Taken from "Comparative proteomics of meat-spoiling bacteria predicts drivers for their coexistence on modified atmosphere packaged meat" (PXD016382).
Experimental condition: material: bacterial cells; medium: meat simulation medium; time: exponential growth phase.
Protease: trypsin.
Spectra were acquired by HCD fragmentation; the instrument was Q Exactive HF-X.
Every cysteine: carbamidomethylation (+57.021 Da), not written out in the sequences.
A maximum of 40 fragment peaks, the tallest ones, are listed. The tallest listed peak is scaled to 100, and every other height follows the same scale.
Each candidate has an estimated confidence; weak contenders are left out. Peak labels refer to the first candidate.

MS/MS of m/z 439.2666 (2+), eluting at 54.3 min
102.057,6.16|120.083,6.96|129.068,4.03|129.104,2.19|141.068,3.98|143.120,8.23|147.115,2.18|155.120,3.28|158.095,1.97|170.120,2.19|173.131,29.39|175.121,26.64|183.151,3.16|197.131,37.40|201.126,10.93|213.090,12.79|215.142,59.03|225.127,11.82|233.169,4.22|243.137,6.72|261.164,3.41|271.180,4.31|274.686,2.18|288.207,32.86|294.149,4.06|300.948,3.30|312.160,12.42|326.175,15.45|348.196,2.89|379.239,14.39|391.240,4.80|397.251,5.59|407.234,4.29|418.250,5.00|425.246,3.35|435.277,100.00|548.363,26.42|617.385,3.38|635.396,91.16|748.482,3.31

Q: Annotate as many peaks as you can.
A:
| m/z | ion |
|---|---|
| 175.121 | y(1) |
| 288.207 | y(2) |
| 435.277 | y(3) |
| 548.363 | y(4) |
| 274.686 | y(4)^2 |
| 635.396 | y(5) |
| 748.482 | y(6) |
| 243.137 | b(2) |
| 158.095 | y(1)-NH3 |
| 271.180 | y(2)-NH3 |
| 418.250 | y(3)-NH3 |
| 617.385 | y(5)-H2O |
| 225.127 | b(2)-H2O |
| 312.160 | b(3)-H2O |
| 425.246 | b(4)-H2O |
| 102.057 | a(1) |
| 215.142 | a(2) |
| 173.131 | internal LS-CO |
| 201.126 | internal LS |
| 233.169 | internal LF-CO |
| 261.164 | internal LF |
| 348.196 | internal SLF |
| 120.083 | F immonium |

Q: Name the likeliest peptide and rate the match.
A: ELSLFLR, 98%

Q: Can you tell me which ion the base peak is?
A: The ion y(3) accounts for m/z 435.277: the last 3 residues (FLR), charge 1+.

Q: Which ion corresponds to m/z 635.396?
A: The peak at m/z 635.396 is assigned to y(5), which represents the last 5 residues (SLFLR), charge 1+.

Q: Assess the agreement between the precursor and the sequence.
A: The calculated m/z is 439.2607, so the error is +13.4 ppm.